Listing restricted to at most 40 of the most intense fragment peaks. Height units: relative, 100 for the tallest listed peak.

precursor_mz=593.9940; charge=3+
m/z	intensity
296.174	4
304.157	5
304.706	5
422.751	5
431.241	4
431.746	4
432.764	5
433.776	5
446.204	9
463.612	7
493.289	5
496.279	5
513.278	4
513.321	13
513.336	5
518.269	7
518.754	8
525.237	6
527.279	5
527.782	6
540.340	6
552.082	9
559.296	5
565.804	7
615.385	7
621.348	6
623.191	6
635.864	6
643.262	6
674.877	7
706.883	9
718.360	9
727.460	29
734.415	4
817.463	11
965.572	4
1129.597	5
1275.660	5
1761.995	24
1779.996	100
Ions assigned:
- 513.321: y4
- 727.460: y6 +LT
- 432.764: y7^2 +H
- 965.572: y8 +T
- 527.279: b9^2
- 734.415: y12-NH3^2
- 518.269: b9-H2O^2
- 1779.996: parent
- 527.782: b9^2 M+1
Candidate: (pyro)-QALKDLYTHLTPIQR (highly likely, 90%)
Modified residues: cyclisation to pyroglutamate on the N-terminus | Chemical formula: C81H130N22O23 | Calculated monoisotopic mass: 1778.9679 Da | Error: -4.3 ppm | Share of listed intensity explained: 45% | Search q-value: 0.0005 | Neutral mass: 1778.960 Da | Order not fixed by the main ion series: Q1-Y7, L10-T11, P12-R15

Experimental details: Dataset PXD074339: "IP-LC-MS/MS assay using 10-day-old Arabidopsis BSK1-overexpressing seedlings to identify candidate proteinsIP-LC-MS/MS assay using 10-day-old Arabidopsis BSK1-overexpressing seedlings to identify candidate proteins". The biological material was derived from Arabidopsis thaliana. Conditions of this sample: material: seedlings; time: 10 days; extract: anti-GFP immunoprecipitation. enzyme=trypsin. How were the spectra acquired? On timsTOF Pro, using CID.